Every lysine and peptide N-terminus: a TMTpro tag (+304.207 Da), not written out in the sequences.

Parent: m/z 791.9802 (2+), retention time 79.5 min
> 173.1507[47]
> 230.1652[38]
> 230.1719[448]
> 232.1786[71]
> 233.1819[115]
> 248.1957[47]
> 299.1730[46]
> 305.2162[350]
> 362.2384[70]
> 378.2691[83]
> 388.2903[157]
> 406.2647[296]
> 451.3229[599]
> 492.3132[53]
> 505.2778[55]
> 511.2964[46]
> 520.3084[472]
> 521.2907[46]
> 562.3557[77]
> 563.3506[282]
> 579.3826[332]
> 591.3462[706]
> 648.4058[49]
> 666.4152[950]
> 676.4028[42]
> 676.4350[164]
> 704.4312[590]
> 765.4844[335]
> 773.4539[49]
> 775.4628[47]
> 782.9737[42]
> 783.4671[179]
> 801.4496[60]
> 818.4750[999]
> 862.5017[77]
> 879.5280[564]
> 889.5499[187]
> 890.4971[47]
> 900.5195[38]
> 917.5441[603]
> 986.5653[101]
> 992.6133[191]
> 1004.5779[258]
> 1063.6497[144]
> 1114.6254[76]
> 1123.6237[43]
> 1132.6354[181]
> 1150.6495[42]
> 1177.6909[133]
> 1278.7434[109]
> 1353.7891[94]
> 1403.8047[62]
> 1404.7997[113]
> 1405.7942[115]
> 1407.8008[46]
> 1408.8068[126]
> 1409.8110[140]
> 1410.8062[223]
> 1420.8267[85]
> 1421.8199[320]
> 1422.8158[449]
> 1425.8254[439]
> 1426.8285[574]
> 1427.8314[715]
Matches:
#1 TNALNVSQK 0.99
Modified residues: only the fixed ones
Theoretical neutral mass: 1581.9336 Da
Mass error: +7.8 ppm
Matched intensity: 65%
Cleavages seen: 8 of 8
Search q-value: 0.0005
Source protein: BRISC and BRCA1-A complex member 1 (Babam1, Q3UI43)
Protein positions: 122-130
Organism: Mus musculus
Neutral mass: 1581.946 Da
Fragment ions:
ion	m/z
int(NAL)	299.1730
whole tag	305.2162
a1	378.2691
b1	406.2647
y1	451.3229
a2	492.3132
b2	520.3084
y2-NH3	562.3557
a3	563.3506
y2	579.3826
b3	591.3462
y3-H2O	648.4058
y3	666.4152
a4	676.4350
b4	704.4312
y4	765.4844
precursor-H2O++	782.9737
precursor-NH3++	783.4671
b5-NH3	801.4496
b5	818.4750
y5-NH3	862.5017
y5	879.5280
a6	889.5499
b6-NH3	900.5195
b6	917.5441
b7-H2O	986.5653
y6	992.6133
b7	1004.5779
y7	1063.6497
b8-H2O	1114.6254
b8	1132.6354
y8	1177.6909

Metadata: The sample derives from Mus musculus. Sample conditions: run type: fraction series; material: hippocampus; fraction: 6. The proteins had been digested by trypsin. Setup: Orbitrap Exploris 480, HCD.